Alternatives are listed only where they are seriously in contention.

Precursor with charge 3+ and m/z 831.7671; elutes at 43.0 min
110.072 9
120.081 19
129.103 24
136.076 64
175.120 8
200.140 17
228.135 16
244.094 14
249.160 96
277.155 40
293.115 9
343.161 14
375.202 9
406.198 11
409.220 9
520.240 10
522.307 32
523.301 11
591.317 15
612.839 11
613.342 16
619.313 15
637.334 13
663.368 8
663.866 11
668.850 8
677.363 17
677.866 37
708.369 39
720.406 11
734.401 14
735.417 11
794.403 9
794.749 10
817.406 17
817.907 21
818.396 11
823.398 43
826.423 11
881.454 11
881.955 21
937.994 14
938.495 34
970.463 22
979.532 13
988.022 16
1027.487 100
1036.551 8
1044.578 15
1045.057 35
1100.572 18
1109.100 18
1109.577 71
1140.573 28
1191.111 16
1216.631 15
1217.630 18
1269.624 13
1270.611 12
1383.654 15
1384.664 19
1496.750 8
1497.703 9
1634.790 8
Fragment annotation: 110.072 imm. H | 120.081 imm. F | 136.076 imm. Y | 175.120 y1 | 200.140 internal LN-CO | 228.135 internal LN | 244.094 internal EN | 249.160 a2 | 277.155 b2 | 293.115 internal YE | 343.161 internal ENV | 406.198 b3 | 409.220 y3 | 520.240 b4 | 522.307 y4 | 591.317 a5 | 612.839 b10++ | 613.342 b10++ M+1 | 619.313 b5 | 637.334 y5 | 668.850 b11-NH3++ | 677.363 b11++ | 708.369 y6 | 817.406 y14++ | 817.907 y14++ M+1 | 823.398 y7 | 881.454 y15++ | 881.955 y15++ M+1 | 937.994 y16++ | 970.463 y8 | 979.532 b8-H2O | 1027.487 y9 | 1100.572 y19-NH3++ | 1140.573 y10 | 1269.624 y11 | 1383.654 y12 | 1384.664 y12 M+1 | 1496.750 y13
Best hit: LYENVIKHLNELGFDADLFSR (almost certain)
Modifications: none
Chemical formula: C114H173N29O34
Error: +3.8 ppm
Backbone bonds with an ion: 18 of 20
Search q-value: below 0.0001
Residues whose order the peaks leave open: L1-Y2, F19-S20

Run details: The study's record names Nitratidesulfovibrio vulgaris str. Hildenborough and Methanococcus maripaludis S2. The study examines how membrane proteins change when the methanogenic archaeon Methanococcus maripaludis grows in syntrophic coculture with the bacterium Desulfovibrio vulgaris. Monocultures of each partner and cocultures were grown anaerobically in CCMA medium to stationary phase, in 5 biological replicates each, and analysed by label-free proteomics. Recorded for this sample: treatment: monoculture; material: whole cells; medium: CCMA medium, anaerobic, 37 °C; time: stationary phase. For digestion, trypsin was used. Setup: Orbitrap Exploris 480, HCD.